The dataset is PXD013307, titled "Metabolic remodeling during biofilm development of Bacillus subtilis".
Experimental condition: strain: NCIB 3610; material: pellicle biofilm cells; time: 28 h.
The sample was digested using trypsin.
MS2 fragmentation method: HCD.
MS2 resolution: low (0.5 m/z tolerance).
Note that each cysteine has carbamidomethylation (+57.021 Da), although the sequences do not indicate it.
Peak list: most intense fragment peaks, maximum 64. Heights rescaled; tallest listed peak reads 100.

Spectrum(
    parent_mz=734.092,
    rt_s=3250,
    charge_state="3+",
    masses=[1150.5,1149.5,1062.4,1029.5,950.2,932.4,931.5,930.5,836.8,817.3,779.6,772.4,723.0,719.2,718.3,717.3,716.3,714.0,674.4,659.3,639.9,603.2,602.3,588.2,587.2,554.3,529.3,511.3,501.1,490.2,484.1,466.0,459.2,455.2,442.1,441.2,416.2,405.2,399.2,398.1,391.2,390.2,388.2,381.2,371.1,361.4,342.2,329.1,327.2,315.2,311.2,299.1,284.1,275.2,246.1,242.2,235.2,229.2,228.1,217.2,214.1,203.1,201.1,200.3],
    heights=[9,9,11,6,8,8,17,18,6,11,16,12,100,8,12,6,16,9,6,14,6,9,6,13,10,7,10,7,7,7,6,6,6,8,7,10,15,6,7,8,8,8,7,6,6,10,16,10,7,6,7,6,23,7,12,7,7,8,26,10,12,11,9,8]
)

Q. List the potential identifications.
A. TTVNINIPSGSSVSAIASILKK (0.99)

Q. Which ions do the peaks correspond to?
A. 203.1 b2, 275.2 y2, 284.1 b3-H2O, 371.1 y3-NH3, 388.2 y3, 398.1 b4-H2O, 416.2 b4, 466.0 y9++, 511.3 b5-H2O, 529.3 b5, 588.2 y5, 602.3 y12++, 659.3 y6, 674.4 y14++, 714.0 y15-H2O++, 723.0 y15++, 772.4 y7, 779.6 y16++, 930.5 y9, 950.2 y19++, 1029.5 y10